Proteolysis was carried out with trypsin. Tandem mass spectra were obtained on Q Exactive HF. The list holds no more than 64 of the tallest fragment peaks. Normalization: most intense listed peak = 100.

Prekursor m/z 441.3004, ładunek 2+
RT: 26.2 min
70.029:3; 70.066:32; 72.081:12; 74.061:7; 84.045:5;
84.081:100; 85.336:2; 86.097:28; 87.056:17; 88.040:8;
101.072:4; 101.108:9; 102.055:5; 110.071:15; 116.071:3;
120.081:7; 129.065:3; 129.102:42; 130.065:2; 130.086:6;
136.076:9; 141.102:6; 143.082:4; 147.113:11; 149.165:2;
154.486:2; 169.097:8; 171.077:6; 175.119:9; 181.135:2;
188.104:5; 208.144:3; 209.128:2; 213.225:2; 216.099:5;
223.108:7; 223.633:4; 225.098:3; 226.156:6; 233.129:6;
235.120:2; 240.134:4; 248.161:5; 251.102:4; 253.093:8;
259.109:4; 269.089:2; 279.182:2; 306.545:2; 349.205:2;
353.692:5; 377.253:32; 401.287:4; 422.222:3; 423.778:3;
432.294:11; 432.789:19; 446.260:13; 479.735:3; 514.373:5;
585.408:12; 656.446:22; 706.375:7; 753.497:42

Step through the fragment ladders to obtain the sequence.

The neutral mass calculated from the precursor m/z 441.3004 and charge 2+ is 880.586 Da.

Stepping through the y ions from the C-terminus, beginning from water plus a proton (19.018):
y1 175.119: +156.101 = R
y3 401.287: +226.168 = tentatively L/I + L/I
y4 514.373: +113.086 = L/I
y5 585.408: +71.035 = A
y6 656.446: +71.038 = A
y7 753.497: +97.051 = P
MH+ exceeds the last y ion by 128.10, corresponding to K

From these steps alone: KPAAL[226.168]R. L = Leu or Ile.

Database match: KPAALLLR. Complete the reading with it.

LL accounts for the 226.168 gap (calc. 226.168).
Peptide mass: 880.586 Da (calculated).

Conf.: very strong
Assignments:
70.066	imm. P
84.081	imm. K-NH3
86.097	imm. L/I
101.108	a_1+
175.119	y_1+
208.144	b_2-H2O+
209.128	b_2-NH3+
226.156	b_2+
240.134	int(PAA)
279.182	b_3-H2O+
377.253	y_7++
401.287	y_3+
432.294	parent-H2O++
432.789	parent-NH3++
514.373	y_4+
585.408	y_5+
656.446	y_6+
753.497	y_7+